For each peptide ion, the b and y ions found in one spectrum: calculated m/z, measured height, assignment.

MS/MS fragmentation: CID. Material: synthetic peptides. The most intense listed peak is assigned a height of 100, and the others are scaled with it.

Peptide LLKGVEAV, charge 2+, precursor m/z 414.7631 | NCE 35
118.0863	3	y1
189.1234	20	y2
227.1754	32	b2
301.6790	2	y6^2
318.1660	9	y3
320.7050	2	b6^2
355.2704	5	b3
356.2236	32	b7^2
358.2211	2	y7^2
474.2558	4	y5
511.3603	21	b5
602.3508	100	y6
640.4028	38	b6
711.4399	79	b7
715.4349	9	y7

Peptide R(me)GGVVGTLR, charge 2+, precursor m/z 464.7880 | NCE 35
175.1190	71	y1
228.1455	3	b2
285.1670	2	b3
288.2030	11	y2
321.1901	5	b7^2
384.2354	17	b4
389.2507	3	y3
446.2722	22	y4
483.3038	32	b5
540.3253	25	b6
545.3406	16	y5
641.3729	63	b7
644.4090	4	y6
701.4304	16	y7
754.4570	100	b8
758.4519	74	y8

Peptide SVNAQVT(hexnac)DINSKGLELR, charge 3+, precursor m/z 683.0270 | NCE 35
288.2030	4	y2
301.1506	4	b3
372.1878	6	b4
401.7427	2	y7^2
458.7642	3	y8^2
500.2463	4	b5
515.3062	4	y9^2
572.8196	6	y10^2
587.3511	3	y5
599.3148	9	b6
724.8832	21	y11^2
774.4174	33	y12^2
802.4781	1	y7
838.4467	31	y13^2
873.9653	10	y14^2
930.9867	100	y15^2
1029.6051	1	y9

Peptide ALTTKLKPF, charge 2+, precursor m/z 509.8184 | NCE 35
166.0863	12	y1
185.1284	13	b2
263.1390	73	y2
286.1761	6	b3
316.7101	2	y5^2
367.2340	5	y6^2
378.7525	2	b7^2
387.2238	4	b4
391.2340	17	y3
417.7578	100	y7^2
427.2789	56	b8^2
474.2999	12	y8^2
515.3188	7	b5
628.4028	30	b6
632.4130	18	y5
733.4607	24	y6
756.4978	36	b7
834.5084	43	y7
853.5505	29	b8

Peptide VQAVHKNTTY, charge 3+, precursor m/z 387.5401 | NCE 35
182.0812	14	y1
228.1343	20	b2
268.1530	2	b5^2
283.1288	2	y2
299.1714	2	b3
382.1903	6	y6^2
431.7245	6	y7^2
439.7458	2	b8^2
467.2431	100	y8^2
490.2696	19	b9^2
531.2723	88	y9^2
626.3144	4	y5
763.3734	1	y6

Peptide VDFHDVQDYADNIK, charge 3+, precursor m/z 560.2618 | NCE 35
215.1026	9	b2
260.1969	5	y2
280.6556	1	y5^2
307.6321	1	b5^2
357.1663	12	b6^2
362.1711	26	b3
374.2398	21	y3
419.7007	12	y7^2
421.1956	36	b7^2
478.7090	83	b8^2
483.7300	22	y8^2
489.2667	61	y4
499.2299	6	b4
533.2642	6	y9^2
595.7593	16	b10^2
614.2569	16	b5
653.2728	5	b11^2
659.3071	5	y11^2
710.2942	6	b12^2
713.3253	27	b6
723.3672	69	y6
732.8413	35	y12^2
766.8362	11	b13^2
790.3548	29	y13^2
838.3941	100	y7
841.3839	19	b7
956.4108	30	b8
966.4527	3	y8
1119.4741	2	b9

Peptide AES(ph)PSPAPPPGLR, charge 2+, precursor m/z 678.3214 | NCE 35
288.2030	3	y2
318.6950	2	y6^2
368.0854	8	b3
402.7400	7	y8^2
442.2773	5	y4
446.2560	2	y9^2
494.7823	6	y10^2
539.3300	10	y5
552.1701	4	b5
578.2816	9	y11^2
636.3828	100	y6
642.8029	3	y12^2
707.4199	2	y7
720.2600	20	b7
804.4727	25	y8
817.3128	3	b8
891.5047	2	y9
914.3655	2	b9
988.5574	16	y10
1068.4398	1	b11
1155.5558	2	y11
1181.5238	2	b12

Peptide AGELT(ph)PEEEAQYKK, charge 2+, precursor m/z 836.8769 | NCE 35
258.1085	2	b3
275.2078	1	y2
371.1925	2	b4
438.2711	6	y3
512.7509	1	y8^2
552.2065	3	b5
561.2773	6	y9^2
566.3297	3	y4
637.3668	9	y5
651.7843	3	y10^2
708.3264	9	y11^2
763.8242	10	b13^2
766.4094	15	y6
772.8477	5	y12^2
778.3019	3	b7
801.3584	2	y13^2
895.4520	9	y7
907.3445	1	b8
1024.4945	2	y8
1036.3871	2	b9
1121.5474	100	y9
1235.4828	3	b11
1302.5613	5	y10
1398.5461	2	b12
1526.6410	3	b13

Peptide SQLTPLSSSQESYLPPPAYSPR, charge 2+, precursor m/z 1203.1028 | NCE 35
690.3569	1	y6
787.4097	5	y7
883.4232	1	y16^2
884.4625	100	y8
988.4916	5	y18^2
997.5466	9	y9
1039.0155	3	y19^2
1158.5637	4	b11
1159.5868	2	y21^2
1160.6099	3	y10
1247.6418	3	y11
1376.6844	1	y12
1408.6591	4	b13
1504.7430	9	y13
1521.7432	39	b14
1591.7751	2	y14
1618.7959	2	b15
1678.8071	2	y15
1765.8391	2	y16
1883.9385	1	b18
1975.9760	3	y18

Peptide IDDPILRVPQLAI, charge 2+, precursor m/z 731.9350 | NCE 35
229.1183	1	b2
316.2231	2	y3
344.1452	1	b3
441.1980	7	b4
455.2976	3	y8^2
510.2979	2	b9^2
511.8397	1	y9^2
541.3344	28	y5
554.2820	3	b5
560.3661	9	y10^2
574.3271	9	b10^2
617.8795	9	y11^2
630.8691	33	b11^2
640.4028	5	y6
666.3877	100	b12^2
667.3661	34	b6
675.3930	17	y12^2
796.5040	7	y7
823.4672	6	b7
909.5880	2	y8
922.5356	25	b8
1019.5884	1	b9
1022.6721	7	y9
1119.7249	4	y10
1147.6470	4	b10
1234.7518	1	y11
1260.7311	2	b11